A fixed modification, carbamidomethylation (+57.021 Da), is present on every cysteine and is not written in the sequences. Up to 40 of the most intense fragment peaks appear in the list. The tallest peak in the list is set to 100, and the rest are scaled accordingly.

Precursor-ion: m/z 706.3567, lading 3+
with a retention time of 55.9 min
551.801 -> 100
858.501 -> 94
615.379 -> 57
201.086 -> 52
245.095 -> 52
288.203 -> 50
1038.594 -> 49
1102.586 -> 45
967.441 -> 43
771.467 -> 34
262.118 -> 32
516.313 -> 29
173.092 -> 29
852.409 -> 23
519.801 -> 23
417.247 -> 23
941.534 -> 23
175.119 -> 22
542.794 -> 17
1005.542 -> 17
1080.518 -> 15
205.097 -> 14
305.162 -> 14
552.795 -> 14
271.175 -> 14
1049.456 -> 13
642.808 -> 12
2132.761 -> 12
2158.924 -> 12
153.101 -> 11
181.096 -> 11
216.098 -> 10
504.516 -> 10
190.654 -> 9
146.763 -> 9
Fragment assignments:
a2 173.092
y1 175.119
b2 201.086
int. SQ 216.098
int. PM[Oxidation] 245.095
y2-NH3 271.175
y2 288.203
y3 417.247
y4 516.313
y10-CH4SO²⁺ 519.801
y10-H2O²⁺ 542.794
y10²⁺ 551.801
y5 615.379
y7 771.467
y8 858.501
y9-CH4SO 941.534
y9 1005.542
y10-CH4SO 1038.594
y10 1102.586
Best hit: AELGDSSQVGAPM[Oxidation]SGVVVEIR, high
Molecular formula: C88H149N25O33S
Calculated monoisotopic mass: 2116.0470 Da
Error: +0.6 ppm
Explained intensity: 74%
Protein: Pyruvate carboxylase (ASPBRDRAFT_127560, A0A1L9UI34)
Measured neutral mass: 2116.048 Da
Order not shown by the fragments: A1-E2, L3-A11, G15-V16
Looks chimeric with: FGGALDGAAEEFTK (2+, m/z 706.84): b2 205.097, b3 262.118, y8 852.409, y9 967.441, y10 1080.518

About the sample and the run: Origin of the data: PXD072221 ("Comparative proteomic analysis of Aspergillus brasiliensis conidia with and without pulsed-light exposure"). Material from Aspergillus brasiliensis CBS 101740 was analysed. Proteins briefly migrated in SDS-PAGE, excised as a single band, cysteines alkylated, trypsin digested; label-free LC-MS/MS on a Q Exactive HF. Sample conditions: strain: CBS 101740; material: conidia; treatment: untreated control; dose: 0 J/cm2. Digestion of the proteins employed trypsin. Data acquired on Q Exactive HF.